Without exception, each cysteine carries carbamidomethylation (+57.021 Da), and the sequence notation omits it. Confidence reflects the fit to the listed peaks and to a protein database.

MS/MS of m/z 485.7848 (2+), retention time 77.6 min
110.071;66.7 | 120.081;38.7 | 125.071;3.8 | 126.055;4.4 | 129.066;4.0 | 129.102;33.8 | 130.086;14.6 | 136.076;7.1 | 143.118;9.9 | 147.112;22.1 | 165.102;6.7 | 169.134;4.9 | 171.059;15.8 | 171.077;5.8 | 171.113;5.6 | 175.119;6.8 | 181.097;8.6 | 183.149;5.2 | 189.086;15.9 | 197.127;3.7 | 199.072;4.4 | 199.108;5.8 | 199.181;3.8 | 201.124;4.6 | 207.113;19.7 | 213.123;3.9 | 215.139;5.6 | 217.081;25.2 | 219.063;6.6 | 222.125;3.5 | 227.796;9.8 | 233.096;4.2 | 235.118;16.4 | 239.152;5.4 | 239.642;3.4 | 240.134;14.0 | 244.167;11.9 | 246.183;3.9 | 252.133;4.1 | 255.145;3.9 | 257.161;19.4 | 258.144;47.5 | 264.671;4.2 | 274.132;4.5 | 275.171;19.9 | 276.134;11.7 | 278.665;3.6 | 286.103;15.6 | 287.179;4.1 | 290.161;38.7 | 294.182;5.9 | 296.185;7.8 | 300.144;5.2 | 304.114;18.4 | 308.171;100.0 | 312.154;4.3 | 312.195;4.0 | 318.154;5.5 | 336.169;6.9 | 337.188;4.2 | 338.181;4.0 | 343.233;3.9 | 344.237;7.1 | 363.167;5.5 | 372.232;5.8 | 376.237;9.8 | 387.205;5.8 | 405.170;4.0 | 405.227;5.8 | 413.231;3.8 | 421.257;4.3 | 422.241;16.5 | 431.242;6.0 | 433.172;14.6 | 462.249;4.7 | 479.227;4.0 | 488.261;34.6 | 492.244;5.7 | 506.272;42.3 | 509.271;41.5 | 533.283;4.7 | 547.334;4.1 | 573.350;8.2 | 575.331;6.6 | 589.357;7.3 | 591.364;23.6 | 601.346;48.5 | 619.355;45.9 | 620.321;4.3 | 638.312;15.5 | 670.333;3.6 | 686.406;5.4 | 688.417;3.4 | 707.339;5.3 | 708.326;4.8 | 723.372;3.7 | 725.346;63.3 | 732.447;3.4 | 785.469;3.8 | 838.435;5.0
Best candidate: QGPVDLTLK 70%
Interpreted peaks: 129.102 y1-H2O+, 130.086 y1-NH3+, 147.112 y1+, 255.145 a3+, 343.233 y3-H2O+, 479.227 b5-H2O+, 589.357 y5+, 688.417 y6+, 785.469 y7+
Probable second peptide in the scan: GIHPTIISESFQK (3+, m/z 486.26): 171.113 b2+, 275.171 y2+, 308.171 b3+, 405.227 b4+, 422.241 y3+, 506.272 b5+, 509.271 y4+, 619.355 b6+, 638.312 y5+, 725.346 y6+, 838.435 y7+

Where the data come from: The sample originates from Mus musculus. Protein digestion was performed with trypsin. Instrument: Orbitrap Exploris 480 (fragmentation by HCD).